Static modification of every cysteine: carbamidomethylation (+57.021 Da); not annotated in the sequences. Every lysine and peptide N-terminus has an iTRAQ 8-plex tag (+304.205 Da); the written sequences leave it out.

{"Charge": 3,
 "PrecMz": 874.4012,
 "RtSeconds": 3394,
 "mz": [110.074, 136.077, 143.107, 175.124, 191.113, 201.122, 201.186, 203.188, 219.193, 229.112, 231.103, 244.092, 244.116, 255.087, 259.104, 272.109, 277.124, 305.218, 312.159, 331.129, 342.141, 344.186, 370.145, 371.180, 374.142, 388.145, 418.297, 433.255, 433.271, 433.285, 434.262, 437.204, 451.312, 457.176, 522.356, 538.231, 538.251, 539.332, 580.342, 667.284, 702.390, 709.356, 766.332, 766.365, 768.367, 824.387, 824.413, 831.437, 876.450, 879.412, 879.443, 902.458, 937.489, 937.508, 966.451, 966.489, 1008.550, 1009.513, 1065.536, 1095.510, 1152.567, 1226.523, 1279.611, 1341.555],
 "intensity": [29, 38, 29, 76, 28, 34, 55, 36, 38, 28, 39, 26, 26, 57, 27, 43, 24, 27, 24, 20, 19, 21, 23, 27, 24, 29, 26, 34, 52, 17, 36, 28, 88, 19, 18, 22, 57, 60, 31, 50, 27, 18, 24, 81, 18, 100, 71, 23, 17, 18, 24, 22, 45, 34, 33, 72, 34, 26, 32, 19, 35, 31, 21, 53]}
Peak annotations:
y3 437.204
y4 538.251
y5 667.284
y6 766.365
y7 879.443
y8 966.489
y9 1095.510
b1 433.271
b2 580.342
b4 824.413
b5 937.489
b6 1008.550
b7 1065.536
b8 1152.567
GSQD internal 388.145
Sequences that fit:
* QFEDLAGSQDMESIVETMMR - confident
Backbone bonds with an ion: 14 of 19; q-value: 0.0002

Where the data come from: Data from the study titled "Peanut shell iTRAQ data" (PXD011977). The sample material stems from Arachis hypogaea. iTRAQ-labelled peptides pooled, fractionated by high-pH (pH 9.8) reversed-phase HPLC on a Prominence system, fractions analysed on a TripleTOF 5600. Conditions of this sample: run type: fraction series; material: shell; extract: high-pH reversed-phase peptide fraction; itraq channels: mixed treatment conditions. The digesting enzyme was trypsin. The instrument was TripleTOF 5600.